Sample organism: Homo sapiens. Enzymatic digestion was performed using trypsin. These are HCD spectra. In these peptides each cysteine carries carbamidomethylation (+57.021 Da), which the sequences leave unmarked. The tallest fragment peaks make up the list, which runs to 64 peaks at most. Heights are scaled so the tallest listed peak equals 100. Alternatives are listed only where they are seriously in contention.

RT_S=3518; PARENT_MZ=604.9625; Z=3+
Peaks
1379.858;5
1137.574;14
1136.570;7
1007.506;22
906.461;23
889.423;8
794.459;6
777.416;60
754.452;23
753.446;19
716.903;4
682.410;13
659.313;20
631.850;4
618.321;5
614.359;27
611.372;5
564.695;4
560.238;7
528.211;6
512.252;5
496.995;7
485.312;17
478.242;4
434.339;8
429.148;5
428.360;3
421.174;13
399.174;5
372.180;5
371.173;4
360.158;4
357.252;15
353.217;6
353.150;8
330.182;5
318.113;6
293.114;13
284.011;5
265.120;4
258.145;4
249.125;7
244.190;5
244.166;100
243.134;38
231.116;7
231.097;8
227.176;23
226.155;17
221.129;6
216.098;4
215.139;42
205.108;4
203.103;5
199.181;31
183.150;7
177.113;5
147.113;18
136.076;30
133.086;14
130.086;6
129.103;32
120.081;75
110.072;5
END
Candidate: LEEGMVFTEYEQIPK [0.99]
Elemental formula: C82H125N17O27S; Calculated mass: 1811.8652 Da; Backbone bonds with an ion: 12 of 14; Source protein: Tyrosine-protein phosphatase non-receptor type 14 (PTPN14, Q15678)
Fragment assignments: {"147.113": "y1", "244.166": "y2", "357.252": "y3", "485.312": "y4", "614.359": "y5", "777.416": "y6", "906.461": "y7", "1007.506": "y8", "243.134": "b2", "372.180": "b3", "560.238": "b5", "659.313": "b6", "129.103": "y1-H2O", "130.086": "y1-NH3", "226.155": "y2-H2O", "1136.570": "y9-H2O", "618.321": "y10-H2O++", "889.423": "b8-H2O", "215.139": "a2", "203.103": "TE-CO internal", "221.129": "FT-CO internal", "231.097": "TE internal", "231.116": "MV internal", "249.125": "FT internal", "265.120": "EY-CO internal", "293.114": "EY internal", "318.113": "EGM internal", "421.174": "YEQ internal", "120.081": "immonium F", "136.076": "immonium Y"}